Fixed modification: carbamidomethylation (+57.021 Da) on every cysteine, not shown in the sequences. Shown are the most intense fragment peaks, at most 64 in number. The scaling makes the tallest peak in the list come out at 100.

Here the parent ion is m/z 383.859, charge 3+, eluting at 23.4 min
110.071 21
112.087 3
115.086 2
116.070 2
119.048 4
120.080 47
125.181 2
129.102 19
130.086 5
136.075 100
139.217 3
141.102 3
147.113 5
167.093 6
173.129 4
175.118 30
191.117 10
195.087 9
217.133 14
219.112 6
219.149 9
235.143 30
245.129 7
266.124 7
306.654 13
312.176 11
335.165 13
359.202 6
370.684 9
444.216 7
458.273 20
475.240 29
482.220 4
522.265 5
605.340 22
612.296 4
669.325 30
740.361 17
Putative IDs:
* YVFAGHYHR	99%
Mods: none
Calculated monoisotopic mass: 1148.5516 Da
Share of listed intensity explained: 76%
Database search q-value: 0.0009
Observed mass: 1148.555 Da
Residues whose order the peaks leave open: Y1-V2
Annotated peaks: {"175.118": "y1", "312.176": "y2", "475.240": "y3", "612.296": "y4", "306.654": "y4²⁺", "669.325": "y5", "335.165": "y5²⁺", "740.361": "y6", "370.684": "y6²⁺", "444.216": "y7²⁺", "245.129": "b2-H2O", "235.143": "a2", "167.093": "internal-GH-CO", "191.117": "internal-FA-CO", "195.087": "internal-GH", "219.112": "internal-FA", "266.124": "internal-AGH", "110.071": "imm. H", "112.087": "imm. R-NH3", "120.080": "imm. F", "136.075": "imm. Y"}

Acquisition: Coral skeleton with tissue was lysed in 5% SDS by brushing and tip sonication, then reduced (DTT), alkylated (CAA) and trypsin-digested on micro S-traps; label-free bottom-up LC-MS/MS on an Orbitrap Fusion Lumos. Conditions of this sample: organism: Meandrina meandrites; material: coral nubbin (tissue with skeleton). Enzymatic digestion was performed using trypsin. Data acquired on Orbitrap Fusion Lumos.